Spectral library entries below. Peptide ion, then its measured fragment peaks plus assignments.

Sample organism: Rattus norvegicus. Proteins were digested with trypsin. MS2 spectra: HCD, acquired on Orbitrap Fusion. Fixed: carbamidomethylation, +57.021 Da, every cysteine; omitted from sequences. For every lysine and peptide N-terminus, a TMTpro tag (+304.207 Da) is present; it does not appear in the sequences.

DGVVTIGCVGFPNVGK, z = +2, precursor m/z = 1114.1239
120.081 7 immonium F
173.497 16
173.502 21
212.103 12 PN internal
230.170 26
233.180 13
305.214 28 whole tag
311.171 8 PNV internal
388.287 11
420.241 86 b1+
451.320 30 y1+
477.262 27 b2+
508.341 70 y2+
519.310 14
548.336 34 a3+
576.331 79 b3+
607.409 21 y3+
647.404 7 a4+
666.377 10
675.399 57 b4+
702.341 25
732.420 11
758.437 26 b5-H2O+
776.446 43 b5+
781.405 69
818.505 100 y5+
871.520 15 b6-H2O+
889.531 17 b6+
900.478 11
928.473 21
946.550 7 b7+
947.552 9 b7+ isotope
966.577 7
1022.594 15 y7+
1023.597 18 y7+ isotope
1106.583 7 b8+
1107.586 13
1262.674 9 b10+
1339.718 12
1410.741 10
ID confidence: 0.99

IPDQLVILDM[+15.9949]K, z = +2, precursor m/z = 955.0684
173.501 6
213.087 5 PD internal
230.170 11
233.180 5
248.194 3
304.230 5
305.214 36 whole tag
341.145 14 PDQ internal
348.256 3
376.288 4
388.287 4
390.303 50 a1+
417.295 4
418.298 100 b1+
426.235 4
451.320 15 y1+
454.230 14 PDQL internal
525.303 5
534.357 21 y2-CH4SO+
553.298 13 PDQLV internal
598.355 9 y2+
630.378 12 b3+
649.384 12 y3-CH4SO+
666.382 6 PDQLVI internal
713.382 7 y3+
731.462 3
758.437 5 b4+
762.468 12 y4-CH4SO+
826.466 6 y4+
871.521 9 b5+
875.552 13 y5-CH4SO+
923.070 9 precursor-CH4SO++
939.550 6 y5+
970.589 10 b6+
974.620 7 y6-CH4SO+
996.498 3
1083.674 5 b7+
1311.783 4 b9+
1427.844 12 y10-CH4SO+
1491.844 4 y10+
ID confidence: 0.99

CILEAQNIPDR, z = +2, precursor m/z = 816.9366
120.081 8
136.076 12
173.497 9
173.502 17
174.066 15
175.119 28 y1+
187.071 6
230.170 27
233.180 9
300.192 7
305.214 25 whole tag
335.135 12
363.206 5
370.172 7 y3-NH3+
376.287 5
387.199 11 y3+
388.288 6
404.283 15
419.257 92
434.257 7
451.320 24
465.245 13 b1+
490.331 47
518.326 100
541.342 17
578.329 7 b2+
594.390 6
609.299 5
615.379 6
661.419 5
686.416 6
691.413 9 b3+
800.483 7
813.420 10 y7+
820.456 11 b4+
1055.548 7 y9+
1471.733 11
1472.734 20
1475.739 13
1476.749 18
ID confidence: 0.99

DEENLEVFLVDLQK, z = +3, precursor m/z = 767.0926
120.081 19 immonium F
147.076 15
151.087 7
159.092 10
173.496 7
173.501 37
175.119 11
179.081 100
230.170 10
243.134 7
260.160 10
280.129 6
305.214 18 whole tag
323.225 9
375.202 8
388.288 8
393.213 29
394.217 34
396.689 7
418.299 8
420.241 7 b1+
451.320 49 y1+
453.230 24
507.300 8
508.302 11
517.751 17
548.372 6
562.352 8 y2-NH3+
567.286 7
579.378 21 y2+
609.825 10
692.462 7 y3+
713.359 6
762.411 7
792.368 35 b4+
807.489 15 y4+
905.453 14 b5+
906.557 5 y5+
1034.495 30 b6+
1133.563 8 b7+
ID confidence: 0.99